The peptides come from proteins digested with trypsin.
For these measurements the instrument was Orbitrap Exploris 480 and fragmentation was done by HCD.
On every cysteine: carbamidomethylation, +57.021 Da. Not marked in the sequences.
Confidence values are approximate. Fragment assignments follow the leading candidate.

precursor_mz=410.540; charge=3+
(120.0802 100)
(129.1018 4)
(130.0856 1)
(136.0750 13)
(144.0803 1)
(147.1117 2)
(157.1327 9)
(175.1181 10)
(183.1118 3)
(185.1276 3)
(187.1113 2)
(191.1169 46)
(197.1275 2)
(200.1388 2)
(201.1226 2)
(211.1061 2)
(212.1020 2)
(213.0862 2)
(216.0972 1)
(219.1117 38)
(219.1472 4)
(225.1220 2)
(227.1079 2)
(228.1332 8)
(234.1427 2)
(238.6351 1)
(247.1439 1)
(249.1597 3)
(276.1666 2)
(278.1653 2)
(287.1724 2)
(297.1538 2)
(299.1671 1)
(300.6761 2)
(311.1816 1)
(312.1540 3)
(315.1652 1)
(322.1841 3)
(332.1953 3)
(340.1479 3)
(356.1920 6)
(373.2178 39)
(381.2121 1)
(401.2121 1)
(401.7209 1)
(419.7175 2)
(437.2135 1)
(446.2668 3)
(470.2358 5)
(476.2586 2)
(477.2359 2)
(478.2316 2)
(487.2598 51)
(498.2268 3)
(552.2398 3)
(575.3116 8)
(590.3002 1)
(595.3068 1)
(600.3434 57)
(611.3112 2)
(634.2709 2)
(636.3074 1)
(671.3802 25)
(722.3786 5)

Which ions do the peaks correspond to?
m/z 147.1117: y(1)
m/z 234.1427: y(2)
m/z 381.2121: y(3)
m/z 595.3068: y(5)
m/z 419.7175: y(7)²⁺
m/z 477.2359: y(8)²⁺
m/z 129.1018: y(1)-H2O
m/z 130.0856: y(1)-NH3
m/z 249.1597: a(2)
m/z 120.0802: immonium F
m/z 136.0750: immonium Y

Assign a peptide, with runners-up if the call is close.
YIDDKDVFSK
Match probability: 99%

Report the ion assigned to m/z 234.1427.
The ion at m/z 234.1427 is y(2), corresponding to the last 2 residues (SK), charge 1+.